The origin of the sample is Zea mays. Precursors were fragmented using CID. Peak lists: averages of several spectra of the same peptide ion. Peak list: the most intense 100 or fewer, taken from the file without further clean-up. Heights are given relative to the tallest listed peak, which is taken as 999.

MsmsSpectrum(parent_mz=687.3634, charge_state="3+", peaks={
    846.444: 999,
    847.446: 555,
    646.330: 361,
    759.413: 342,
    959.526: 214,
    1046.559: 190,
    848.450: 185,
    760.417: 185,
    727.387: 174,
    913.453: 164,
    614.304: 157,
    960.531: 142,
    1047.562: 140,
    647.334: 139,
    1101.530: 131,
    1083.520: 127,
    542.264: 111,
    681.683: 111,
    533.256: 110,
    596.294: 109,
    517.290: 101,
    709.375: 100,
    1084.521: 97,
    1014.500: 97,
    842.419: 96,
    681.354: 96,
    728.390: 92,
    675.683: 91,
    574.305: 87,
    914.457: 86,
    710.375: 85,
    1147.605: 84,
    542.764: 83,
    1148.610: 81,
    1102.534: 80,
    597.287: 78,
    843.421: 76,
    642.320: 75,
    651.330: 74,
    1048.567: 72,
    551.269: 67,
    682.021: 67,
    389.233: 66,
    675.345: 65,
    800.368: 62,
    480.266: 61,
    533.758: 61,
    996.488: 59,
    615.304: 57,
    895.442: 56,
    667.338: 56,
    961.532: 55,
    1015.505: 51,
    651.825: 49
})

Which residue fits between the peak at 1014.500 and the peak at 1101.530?
Subtraction gives 87.030, which matches the residue mass of serine (S) (87.032).

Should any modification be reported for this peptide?
Yes: deamidation on N7.

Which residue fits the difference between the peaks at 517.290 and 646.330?
Peak-to-peak difference 129.040; matches glutamate (E), residue mass 129.043.

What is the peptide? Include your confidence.
EKENLIN[Deamidated]ATSISLEQLEK
Match confidence: very strong, 99%
Alternatives: none

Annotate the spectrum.
389.233 [y3], 480.266 [y8^2+], 517.290 [y4], 542.264 [b10-H2O^2+], 542.764 [b10-H2O^2+ isotope], 551.269 [b10^2+], 574.305 [y10^2+], 596.294 [b5-H2O], 597.287 [b5-NH3], 614.304 [b5], 615.304 [b5 isotope], 642.320 [b12-H2O^2+], 646.330 [y5], 647.334 [y5 isotope], 651.330 [b12^2+], 651.825 [b12^2+ isotope], 667.338 [y12^2+], 681.354 [precursor-H2O^3+], 681.683 [precursor-H2O^3+ isotope], 682.021 [precursor-H2O^3+ 2nd isotope], 709.375 [b6-H2O], 710.375 [b6-H2O isotope], 727.387 [b6], 728.390 [b6 isotope], 759.413 [y6], 760.417 [y6 isotope], 842.419 [b7], 843.421 [b7 isotope], 846.444 [y7], 847.446 [y7 isotope], 848.450 [y7 2nd isotope], 895.442 [b8-H2O], 913.453 [b8], 914.457 [b8 isotope], 959.526 [y8], 960.531 [y8 isotope], 961.532 [y8 2nd isotope], 996.488 [b9-H2O], 1014.500 [b9], 1015.505 [b9 isotope], 1046.559 [y9], 1047.562 [y9 isotope], 1048.567 [y9 2nd isotope], 1083.520 [b10-H2O], 1084.521 [b10-H2O isotope], 1101.530 [b10], 1102.534 [b10 isotope], 1147.605 [y10], 1148.610 [y10 isotope]

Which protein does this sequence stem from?
ATP synthase subunit b, chloroplastic (atpF, P48186), residues 106 to 123.